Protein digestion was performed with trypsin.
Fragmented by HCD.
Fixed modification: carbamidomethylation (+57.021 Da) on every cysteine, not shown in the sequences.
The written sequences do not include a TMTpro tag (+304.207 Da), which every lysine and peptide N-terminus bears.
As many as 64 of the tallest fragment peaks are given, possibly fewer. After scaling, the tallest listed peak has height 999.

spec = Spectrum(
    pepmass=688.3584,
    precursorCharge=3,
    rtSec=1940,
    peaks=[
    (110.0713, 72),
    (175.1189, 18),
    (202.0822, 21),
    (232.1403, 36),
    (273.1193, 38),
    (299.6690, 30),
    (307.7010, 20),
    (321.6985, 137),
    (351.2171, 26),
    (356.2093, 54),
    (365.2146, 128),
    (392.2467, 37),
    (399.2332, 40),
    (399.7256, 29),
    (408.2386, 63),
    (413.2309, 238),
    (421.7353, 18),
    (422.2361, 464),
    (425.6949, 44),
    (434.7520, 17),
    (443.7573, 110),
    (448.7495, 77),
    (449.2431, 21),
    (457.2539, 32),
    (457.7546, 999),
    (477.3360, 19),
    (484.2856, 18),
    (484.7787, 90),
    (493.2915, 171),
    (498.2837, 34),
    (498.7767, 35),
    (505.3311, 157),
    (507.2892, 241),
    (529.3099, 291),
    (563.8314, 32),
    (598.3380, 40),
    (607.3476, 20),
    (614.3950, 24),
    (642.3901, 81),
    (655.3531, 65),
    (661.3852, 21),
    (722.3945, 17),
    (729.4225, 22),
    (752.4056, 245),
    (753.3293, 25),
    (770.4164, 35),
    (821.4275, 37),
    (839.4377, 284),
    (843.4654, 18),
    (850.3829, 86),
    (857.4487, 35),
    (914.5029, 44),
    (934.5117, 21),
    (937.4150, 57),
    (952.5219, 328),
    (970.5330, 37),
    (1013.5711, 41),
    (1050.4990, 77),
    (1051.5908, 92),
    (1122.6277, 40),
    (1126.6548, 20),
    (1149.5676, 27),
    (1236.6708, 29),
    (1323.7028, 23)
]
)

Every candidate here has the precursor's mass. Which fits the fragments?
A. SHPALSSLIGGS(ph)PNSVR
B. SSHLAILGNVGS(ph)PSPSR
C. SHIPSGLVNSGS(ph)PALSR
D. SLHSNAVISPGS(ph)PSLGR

Candidate D. Matched b and y ion counts: 4 for A, 4 for B, 6 for C and 24 for D.

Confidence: 98%
Explained peaks: 457.75 [b6++] | 422.24 [b5++] | 952.52 [y10-H3PO4] | 529.31 [y5] | 839.44 [y9-H3PO4] | 752.41 [y8-H3PO4] | 507.29 [b7++] | 413.23 [b5-H2O++] | 505.33 [b2] | 321.70 [b3++] | 365.21 [b4++] | 1051.59 [y11-H3PO4] | 850.38 [y8] | 642.39 [b3] | 448.75 [b6-H2O++] | 1050.50 [y10] | 110.07 [imm H] | 655.35 [y7-H3PO4] | 937.42 [y9] | 356.21 [b4-H2O++] | 425.69 [y8++] | 914.50 [b6] | 1013.57 [b7] | 1122.63 [y12-H3PO4] | 273.12 [internal-SNA] | 392.25 [b1] | 232.14 [y2] | 498.78 [b7-NH3++] | 498.28 [b7-H2O++] | 563.83 [b8++] | 299.67 [y6-H3PO4++] | 1236.67 [y13-H3PO4] | 1149.57 [y11] | 753.33 [y7] | 614.40 [a3] | 1323.70 [y14-H3PO4] | 729.42 [b4] | 449.24 [b6-NH3++] | 202.08 [internal-SN] | 607.35 [b9++] | 1126.65 [b8] | 477.34 [a2] | 175.12 [y1] | 843.47 [b5]